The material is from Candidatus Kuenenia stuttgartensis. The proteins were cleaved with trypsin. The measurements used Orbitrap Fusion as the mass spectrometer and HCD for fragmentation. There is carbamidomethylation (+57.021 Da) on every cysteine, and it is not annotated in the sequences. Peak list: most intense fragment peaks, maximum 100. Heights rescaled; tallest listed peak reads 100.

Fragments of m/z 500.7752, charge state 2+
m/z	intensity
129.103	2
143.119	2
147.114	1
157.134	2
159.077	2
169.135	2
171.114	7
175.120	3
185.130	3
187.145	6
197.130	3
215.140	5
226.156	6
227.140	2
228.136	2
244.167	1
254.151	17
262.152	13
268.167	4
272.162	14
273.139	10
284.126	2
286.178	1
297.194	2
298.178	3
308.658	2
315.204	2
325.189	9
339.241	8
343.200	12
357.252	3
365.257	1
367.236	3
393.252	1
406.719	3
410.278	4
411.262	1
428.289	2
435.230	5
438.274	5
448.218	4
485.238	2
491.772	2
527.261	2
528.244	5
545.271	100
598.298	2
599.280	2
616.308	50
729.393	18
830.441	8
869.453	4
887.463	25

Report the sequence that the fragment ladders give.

The precursor appears at m/z 500.7752 with charge 2+; its neutral mass is 999.536 Da.

In the y series, reading runs from the C-terminus and begins at water plus a proton (19.018):
y1 175.120: +156.102 = R
y2 262.152: +87.032 = S
y? 448.218: +186.066 = perhaps W, or A + D, or E + G (order unknown)
y? 545.271: +97.053 = P
y? 616.308: +71.037 = A
y? 729.393: +113.085 = L/I
y? 830.441: +101.048 = T
y? 887.463: +57.022 = G
Step from the final y ion to the whole peptide (MH+): 113.08 = L/I

The b ions, taken from the N-terminus, build up from a proton (1.007):
b2 171.114: +170.107 = perhaps A + V, or G + L/I (order unknown)
b3 272.162: +101.048 = T

From these steps alone: LGTLAP[gap 186.066]SR. Each L may be isoleucine.

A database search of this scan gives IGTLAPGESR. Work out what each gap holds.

Gap 186.066 -> GE (186.064)
Whole peptide: calculated 999.535 Da, measured 999.536.

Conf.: very strong
Interpreted peaks: 175.12 y1, 262.15 y2, 448.22 y4, 545.27 y5, 273.14 y5^2, 616.31 y6, 308.66 y6^2, 729.39 y7, 830.44 y8, 887.46 y9, 171.11 b2, 272.16 b3, 527.26 y5-18, 528.24 y5-17, 598.30 y6-18, 599.28 y6-17, 406.72 y8-18^2, 869.45 y9-18, 435.23 y9-18^2, 254.15 b3-18, 367.24 b4-18, 438.27 b5-18, 143.12 a2, 244.17 a3, 491.77 p-18^2, 157.13 internal-LA-28, 159.08 internal-GT, 185.13 internal-LA, 187.15 internal-TL-28, 197.13 internal-TL-18, 215.14 internal-TL, 268.17 internal-TLA-18, 284.13 internal-PGE, 286.18 internal-TLA, 343.20 internal-GTLA